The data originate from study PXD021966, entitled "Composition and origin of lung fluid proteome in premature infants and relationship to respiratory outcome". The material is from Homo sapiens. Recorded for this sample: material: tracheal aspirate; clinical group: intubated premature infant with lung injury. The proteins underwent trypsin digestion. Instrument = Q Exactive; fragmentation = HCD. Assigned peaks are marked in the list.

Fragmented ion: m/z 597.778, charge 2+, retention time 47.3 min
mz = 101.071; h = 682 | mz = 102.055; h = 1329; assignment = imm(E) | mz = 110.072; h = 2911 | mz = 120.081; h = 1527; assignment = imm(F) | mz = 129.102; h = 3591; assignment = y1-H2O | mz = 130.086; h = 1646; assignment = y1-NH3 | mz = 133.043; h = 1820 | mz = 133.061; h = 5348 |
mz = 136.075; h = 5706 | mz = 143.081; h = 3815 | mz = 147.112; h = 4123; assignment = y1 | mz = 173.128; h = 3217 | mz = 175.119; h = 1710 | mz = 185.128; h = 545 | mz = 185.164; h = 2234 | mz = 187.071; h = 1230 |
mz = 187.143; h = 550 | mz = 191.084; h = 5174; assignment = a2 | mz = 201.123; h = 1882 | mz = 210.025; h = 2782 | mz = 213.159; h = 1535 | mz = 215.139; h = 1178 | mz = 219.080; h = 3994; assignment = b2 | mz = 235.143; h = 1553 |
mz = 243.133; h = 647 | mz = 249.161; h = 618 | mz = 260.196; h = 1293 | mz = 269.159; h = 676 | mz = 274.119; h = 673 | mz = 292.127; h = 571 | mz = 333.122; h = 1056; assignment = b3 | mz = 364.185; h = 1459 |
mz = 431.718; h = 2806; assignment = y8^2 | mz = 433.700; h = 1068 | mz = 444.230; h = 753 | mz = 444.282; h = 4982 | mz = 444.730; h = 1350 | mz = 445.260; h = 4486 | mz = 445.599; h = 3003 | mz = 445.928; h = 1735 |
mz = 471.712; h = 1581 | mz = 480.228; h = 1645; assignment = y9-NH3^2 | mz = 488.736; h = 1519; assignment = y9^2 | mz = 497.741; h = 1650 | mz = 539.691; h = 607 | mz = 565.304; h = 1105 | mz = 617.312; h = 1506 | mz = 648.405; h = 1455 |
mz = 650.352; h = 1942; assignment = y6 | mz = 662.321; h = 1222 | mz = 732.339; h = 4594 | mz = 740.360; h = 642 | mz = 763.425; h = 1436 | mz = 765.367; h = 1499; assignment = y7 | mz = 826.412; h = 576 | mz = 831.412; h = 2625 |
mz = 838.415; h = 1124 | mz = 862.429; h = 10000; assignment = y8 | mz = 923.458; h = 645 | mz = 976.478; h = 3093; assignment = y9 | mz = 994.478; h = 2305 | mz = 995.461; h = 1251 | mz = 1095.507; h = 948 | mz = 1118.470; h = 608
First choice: SMNPDGFEAVK, probability 99%
Chemical formula: C51H79N13O18S; Calculated mass: 1193.5387 Da; Bond coverage: 5 of 10; Protein's organism: Homo sapiens; Neutral mass: 1193.541 Da; Termini: one end was not made by the enzyme; Residues the ladder does not order: S1-M2, G6-V10